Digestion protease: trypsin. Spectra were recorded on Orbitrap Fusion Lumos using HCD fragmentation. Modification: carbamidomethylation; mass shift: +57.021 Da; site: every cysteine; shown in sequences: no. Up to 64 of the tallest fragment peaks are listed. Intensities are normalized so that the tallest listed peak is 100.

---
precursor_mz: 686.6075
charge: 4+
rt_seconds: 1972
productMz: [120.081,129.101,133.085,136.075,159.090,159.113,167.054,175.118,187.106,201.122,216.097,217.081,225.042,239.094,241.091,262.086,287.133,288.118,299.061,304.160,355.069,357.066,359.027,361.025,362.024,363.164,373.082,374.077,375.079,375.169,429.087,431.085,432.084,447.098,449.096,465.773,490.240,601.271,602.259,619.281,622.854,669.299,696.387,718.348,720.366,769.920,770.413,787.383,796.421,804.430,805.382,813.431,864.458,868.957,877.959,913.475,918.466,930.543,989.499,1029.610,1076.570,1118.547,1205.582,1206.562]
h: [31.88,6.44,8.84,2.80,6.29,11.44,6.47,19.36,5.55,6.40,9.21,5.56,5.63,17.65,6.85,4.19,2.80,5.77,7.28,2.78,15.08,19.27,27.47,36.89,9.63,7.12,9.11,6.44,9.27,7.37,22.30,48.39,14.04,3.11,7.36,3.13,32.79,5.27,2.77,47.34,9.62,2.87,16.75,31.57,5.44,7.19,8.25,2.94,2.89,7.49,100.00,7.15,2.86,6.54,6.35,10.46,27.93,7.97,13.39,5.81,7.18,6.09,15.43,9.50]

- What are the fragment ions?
  175.118 y1, 304.160 y2, 490.240 y3, 619.281 y4, 718.348 y5, 805.382 y6, 918.466 y7, 989.499 y8, 1118.547 y9, 1205.582 y10, 129.101 b2^2+, 930.543 b8, 465.773 b8^2+, 1029.610 b9, 622.854 b11^2+, 696.387 b12^2+, 769.920 b13^2+, 813.431 b14^2+, 877.959 b15^2+, 913.475 b16^2+, 287.133 y2-17, 601.271 y4-18, 602.259 y4-17, 804.430 b14-18^2+, 868.957 b15-18^2+, 159.113 int VS-28, 187.106 int VS, 201.122 int SL, 216.097 int TN, 217.081 int SE, 262.086 int TC, 288.118 int SEA, 363.164 int TNF, 375.169 int LTC, 120.081 immonium F, 159.090 immonium W

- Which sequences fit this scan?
  KKVSLTCLVTNFFSEAISVEWER (confidence 0.99)

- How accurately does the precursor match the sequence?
  The theoretical value, m/z 686.6085, yields a relative error of -1.5 ppm.

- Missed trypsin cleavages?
  The chain stayed uncut after K1 and K2, which makes 2.

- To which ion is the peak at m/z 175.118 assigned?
  The peak at m/z 175.118 is assigned to y1, which represents the last residue (R), charge 1+.

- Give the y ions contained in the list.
  y1, y2, y3, y4, y5, y6, y7, y8, y9 and y10.